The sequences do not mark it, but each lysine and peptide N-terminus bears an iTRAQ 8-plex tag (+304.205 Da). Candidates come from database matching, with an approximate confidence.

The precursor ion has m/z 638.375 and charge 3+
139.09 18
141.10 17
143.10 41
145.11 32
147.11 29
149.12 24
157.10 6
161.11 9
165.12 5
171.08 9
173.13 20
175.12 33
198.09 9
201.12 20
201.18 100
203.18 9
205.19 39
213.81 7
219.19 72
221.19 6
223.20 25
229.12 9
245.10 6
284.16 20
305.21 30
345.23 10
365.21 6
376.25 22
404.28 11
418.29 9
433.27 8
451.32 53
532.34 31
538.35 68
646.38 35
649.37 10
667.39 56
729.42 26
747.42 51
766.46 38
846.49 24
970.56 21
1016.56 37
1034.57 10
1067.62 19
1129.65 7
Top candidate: AGVNTVTSLVESK
Conf.: high, 99%
Lower-ranked matches: none in contention
Modified residues: only the fixed ones | Formula: C69[13C]14H145N21[15N]2O27 | Calculated mass: 1912.1091 Da | Cleavages seen: 11 of 12 | Species: Acanthochromis polyacanthus
Ions assigned: 157.10 int GV, 173.13 int TV-CO, 201.12 int TV, 229.12 int VE, 305.21 cleaved tag, 376.25 b1, 433.27 b2, 451.32 y1, 532.34 b3, 538.35 y2, 646.38 b4, 649.37 y3-H2O, 667.39 y3, 729.42 b5-H2O, 747.42 b5, 766.46 y4, 846.49 b6, 1016.56 b8-H2O, 1034.57 b8, 1067.62 y7, 1129.65 b9-H2O

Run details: Organism(s): Acanthochromis polyacanthus. The enzyme used for digestion was trypsin. For these measurements the instrument was Q Exactive HF.